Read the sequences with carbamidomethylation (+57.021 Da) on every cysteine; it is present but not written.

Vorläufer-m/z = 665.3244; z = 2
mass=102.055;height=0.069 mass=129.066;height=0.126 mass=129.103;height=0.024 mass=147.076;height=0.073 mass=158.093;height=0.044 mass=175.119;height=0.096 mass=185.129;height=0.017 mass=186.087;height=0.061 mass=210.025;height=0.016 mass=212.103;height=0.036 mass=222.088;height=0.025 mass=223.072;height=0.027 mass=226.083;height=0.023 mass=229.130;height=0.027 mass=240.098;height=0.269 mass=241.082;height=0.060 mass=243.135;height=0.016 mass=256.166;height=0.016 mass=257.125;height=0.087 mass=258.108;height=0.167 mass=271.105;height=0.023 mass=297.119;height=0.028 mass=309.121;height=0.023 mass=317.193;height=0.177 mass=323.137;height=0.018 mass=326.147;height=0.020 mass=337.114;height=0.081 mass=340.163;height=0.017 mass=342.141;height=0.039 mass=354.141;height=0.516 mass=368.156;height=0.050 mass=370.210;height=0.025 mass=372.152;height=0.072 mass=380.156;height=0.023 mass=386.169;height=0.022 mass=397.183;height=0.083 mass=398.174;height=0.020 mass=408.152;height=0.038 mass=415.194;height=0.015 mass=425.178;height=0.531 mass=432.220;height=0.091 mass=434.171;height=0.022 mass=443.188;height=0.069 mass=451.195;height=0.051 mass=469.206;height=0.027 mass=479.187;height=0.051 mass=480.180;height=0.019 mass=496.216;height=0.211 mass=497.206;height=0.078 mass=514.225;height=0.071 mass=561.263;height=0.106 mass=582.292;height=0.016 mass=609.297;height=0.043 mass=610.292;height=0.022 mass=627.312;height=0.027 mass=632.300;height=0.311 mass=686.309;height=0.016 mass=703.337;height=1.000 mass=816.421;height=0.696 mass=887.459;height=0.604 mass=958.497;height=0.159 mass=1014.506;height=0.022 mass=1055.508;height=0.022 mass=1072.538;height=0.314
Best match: EQNAAIAAEDAAR (99%)
Elemental formula: C53H88N18O22 | Calculated mass: 1328.6321 Da | Precursor mass error: +1.6 ppm | Source protein: Lipoprotein (C7S16_1308, A0AAW9D4N5) | Position in protein: 64-76 | Organism: Burkholderia thailandensis | Precursor neutral mass: 1328.634 Da | Order not shown by the fragments: E1-Q2
Peaks accounted for: 102.06 -> a1+, 158.09 -> y1-NH3+, 175.12 -> y1+, 185.13 -> int(AI), 186.09 -> int(NA), 229.13 -> y2-NH3+, 240.10 -> b2-H2O+, 241.08 -> b2-NH3+, 256.17 -> int(AAI), 257.13 -> int(NAA), 258.11 -> b2+, 317.19 -> y3+, 354.14 -> b3-H2O+, 370.21 -> int(NAAI), 372.15 -> b3+, 415.19 -> y4-NH3+, 425.18 -> b4-H2O+, 432.22 -> y4+, 443.19 -> b4+, 496.22 -> b5-H2O+, 514.23 -> b5+, 561.26 -> y5+, 609.30 -> b6-H2O+, 627.31 -> b6+, 632.30 -> y6+, 686.31 -> y7-NH3+, 703.34 -> y7+, 816.42 -> y8+, 887.46 -> y9+, 958.50 -> y10+, 1055.51 -> y11-NH3+, 1072.54 -> y11+

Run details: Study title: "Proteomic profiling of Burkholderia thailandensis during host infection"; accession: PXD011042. Organisms in this study: Homo sapiens and Burkholderia thailandensis. The sample: extract: total lysate (input); fraction: gel band 10. The enzyme used for digestion was trypsin. Mass spectrometer used: Q Exactive.